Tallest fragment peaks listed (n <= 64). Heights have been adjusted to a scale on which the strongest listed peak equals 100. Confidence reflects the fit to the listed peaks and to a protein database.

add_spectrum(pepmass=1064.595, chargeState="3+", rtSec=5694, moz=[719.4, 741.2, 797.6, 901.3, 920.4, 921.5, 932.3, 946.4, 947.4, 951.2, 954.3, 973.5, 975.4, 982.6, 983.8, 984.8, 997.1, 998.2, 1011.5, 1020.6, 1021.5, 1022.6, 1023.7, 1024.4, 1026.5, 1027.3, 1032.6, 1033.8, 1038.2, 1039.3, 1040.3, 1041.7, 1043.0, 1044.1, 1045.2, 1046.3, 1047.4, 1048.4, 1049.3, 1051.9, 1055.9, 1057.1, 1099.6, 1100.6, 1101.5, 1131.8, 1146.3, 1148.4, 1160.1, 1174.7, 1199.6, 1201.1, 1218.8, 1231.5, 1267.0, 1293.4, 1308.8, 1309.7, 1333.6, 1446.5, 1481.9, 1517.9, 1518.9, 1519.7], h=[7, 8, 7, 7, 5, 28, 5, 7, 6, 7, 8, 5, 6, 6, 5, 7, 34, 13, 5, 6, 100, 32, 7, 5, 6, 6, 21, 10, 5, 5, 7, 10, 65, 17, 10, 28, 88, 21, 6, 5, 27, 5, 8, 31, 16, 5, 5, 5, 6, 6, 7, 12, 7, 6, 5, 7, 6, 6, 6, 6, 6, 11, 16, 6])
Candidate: [TMT6plex]-ASSTC[Nethylmaleimide]QLTFENVK[TMT6plex]VPETNILGK[TMT6plex]
Confidence: very likely, 90%
Could also be: none close
Modified residues: a TMT 6/10/11-plex tag on the N-terminus, N-ethylmaleimide on C5, a TMT 6/10/11-plex tag on K13 and a TMT 6/10/11-plex tag on K22; Elemental formula: C133[13C]12H238N31[15N]3O43S; Theoretical neutral mass: 3190.7516 Da; Share of listed intensity explained: 17%; Bonds covered: 5 of 21; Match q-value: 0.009; From protein: Short/branched chain specific acyl-CoA dehydrogenase, mitochondrial (Acadsb, Q9DBL1); Protein positions: 257-278; Stretches of unproven order: S2-T4, C5-Q6, L7-K13, P15-K22
Assigned peaks: 1100.6 (y8); 1199.6 (y9); 1308.8 (y18²⁺); 1446.5 (y21²⁺); 932.3 (b6); 997.1 (b13²⁺); 1046.3 (b14²⁺); 1201.1 (b17-H2O²⁺); 1101.5 (y8 13C)

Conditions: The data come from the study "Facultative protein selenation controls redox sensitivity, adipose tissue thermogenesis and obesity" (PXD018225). Sample source (organism): Mus musculus. Peptides were generated by digestion with trypsin. Instrument: LTQ Orbitrap Velos (fragmentation by CID). Expect fragment mass errors of up to 0.5 m/z.